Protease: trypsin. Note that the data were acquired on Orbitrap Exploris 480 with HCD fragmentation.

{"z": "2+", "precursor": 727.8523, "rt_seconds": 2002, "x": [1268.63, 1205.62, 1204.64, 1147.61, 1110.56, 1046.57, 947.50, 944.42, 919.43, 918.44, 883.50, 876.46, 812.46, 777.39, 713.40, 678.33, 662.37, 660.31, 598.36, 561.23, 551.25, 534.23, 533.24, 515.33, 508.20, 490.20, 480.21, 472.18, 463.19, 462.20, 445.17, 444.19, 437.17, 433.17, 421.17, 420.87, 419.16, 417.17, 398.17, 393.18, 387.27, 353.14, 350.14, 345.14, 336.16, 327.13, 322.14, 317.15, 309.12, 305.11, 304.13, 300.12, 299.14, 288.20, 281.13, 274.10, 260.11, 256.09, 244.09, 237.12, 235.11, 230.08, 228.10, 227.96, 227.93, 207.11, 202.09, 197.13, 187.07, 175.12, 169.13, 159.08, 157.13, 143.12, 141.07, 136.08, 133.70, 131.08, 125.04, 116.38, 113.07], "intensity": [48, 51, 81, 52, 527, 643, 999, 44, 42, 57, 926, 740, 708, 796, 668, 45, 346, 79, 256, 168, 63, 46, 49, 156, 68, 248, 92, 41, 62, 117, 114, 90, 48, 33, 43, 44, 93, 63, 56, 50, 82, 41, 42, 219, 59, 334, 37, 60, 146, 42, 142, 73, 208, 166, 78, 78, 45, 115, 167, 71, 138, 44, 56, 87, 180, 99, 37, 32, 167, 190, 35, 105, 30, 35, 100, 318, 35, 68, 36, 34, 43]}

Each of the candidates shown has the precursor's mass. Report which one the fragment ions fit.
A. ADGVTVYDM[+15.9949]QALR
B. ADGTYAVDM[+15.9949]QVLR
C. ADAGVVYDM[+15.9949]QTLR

B, ADGTYAVDM[+15.9949]QVLR.

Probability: 99%
Peak labels:
- y_8, 947.50
- y_8-CH4SO, 883.50
- y_6, 777.39
- y_7, 876.46
- y_7-CH4SO, 812.46
- y_6-CH4SO, 713.40
- y_9-CH4SO, 1046.57
- y_9, 1110.56
- y_5, 662.37
- b_4-H2O, 327.13
- immonium Y, 136.08
- y_5-CH4SO, 598.36
- b_5-H2O, 490.20
- b_4, 345.14
- y_1, 175.12
- b_6-H2O, 561.23
- b_2, 187.07
- b_3, 244.09
- y_2, 288.20
- y_4, 515.33
- internal-YA, 235.11
- internal-DGT-H2O, 256.09
- a_2, 159.08
- internal-YA-CO, 207.11
- a_5, 480.21
- y_3, 387.27
- y_11-CH4SO, 1204.64
- b_7-H2O, 660.31
- internal-DGT, 274.10
- b_5, 508.20
- a_4, 317.15
- internal-TYA, 336.16
- y_10-CH4SO, 1147.61
- internal-GTYA, 393.18
- internal-DGTY, 437.17
- y_11, 1268.63